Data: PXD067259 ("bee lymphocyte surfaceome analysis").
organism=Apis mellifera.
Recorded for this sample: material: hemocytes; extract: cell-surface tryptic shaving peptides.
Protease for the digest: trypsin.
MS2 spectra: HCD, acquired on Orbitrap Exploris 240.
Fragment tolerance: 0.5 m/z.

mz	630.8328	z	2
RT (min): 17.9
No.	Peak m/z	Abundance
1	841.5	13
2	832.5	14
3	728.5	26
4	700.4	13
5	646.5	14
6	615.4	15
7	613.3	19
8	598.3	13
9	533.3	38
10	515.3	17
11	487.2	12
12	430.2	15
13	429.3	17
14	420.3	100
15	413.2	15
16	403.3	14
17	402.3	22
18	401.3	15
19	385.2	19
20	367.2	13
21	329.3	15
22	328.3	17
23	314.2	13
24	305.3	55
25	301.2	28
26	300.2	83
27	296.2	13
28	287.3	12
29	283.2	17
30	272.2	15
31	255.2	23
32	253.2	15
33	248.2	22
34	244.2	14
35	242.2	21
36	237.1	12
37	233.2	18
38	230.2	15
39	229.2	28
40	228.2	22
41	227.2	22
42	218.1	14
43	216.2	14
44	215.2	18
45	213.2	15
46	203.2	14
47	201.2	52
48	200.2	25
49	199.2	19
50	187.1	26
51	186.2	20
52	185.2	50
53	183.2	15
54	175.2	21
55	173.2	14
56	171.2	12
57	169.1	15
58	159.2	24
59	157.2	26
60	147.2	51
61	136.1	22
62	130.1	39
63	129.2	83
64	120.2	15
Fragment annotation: [(147.2, "y1 +K"), (248.2, "y2 +T"), (305.3, "y3 +G"), (420.3, "y4 +N[Deamidated]"), (533.3, "y5 +I"), (646.5, "y6 +I"), (832.5, "y7 +W"), (186.2, "b2 +KG"), (300.2, "b3 +N"), (429.3, "b4 +E"), (615.4, "b5 +W"), (728.5, "b6 +I"), (841.5, "b7 +I"), (129.2, "y1-H2O"), (402.3, "y4-H2O"), (515.3, "y5-H2O"), (169.1, "b2-NH3"), (283.2, "b3-NH3"), (598.3, "b5-NH3"), (272.2, "a3"), (401.3, "a4"), (159.2, "W immonium")]
Candidate: KGNEWIIN[Deamidated]GTK (prob. 99%)
Molecular formula: C56H89N15O18; Intensity explained: 46%; Bonds covered: 9 of 10; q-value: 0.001; Protein match: Medium-chain specific acyl-CoA dehydrogenase, mitochondrial (408567, A0A7M7R2U7); Position in protein: 174-184; Species: Apis mellifera; Residues the ladder does not order: K1-G2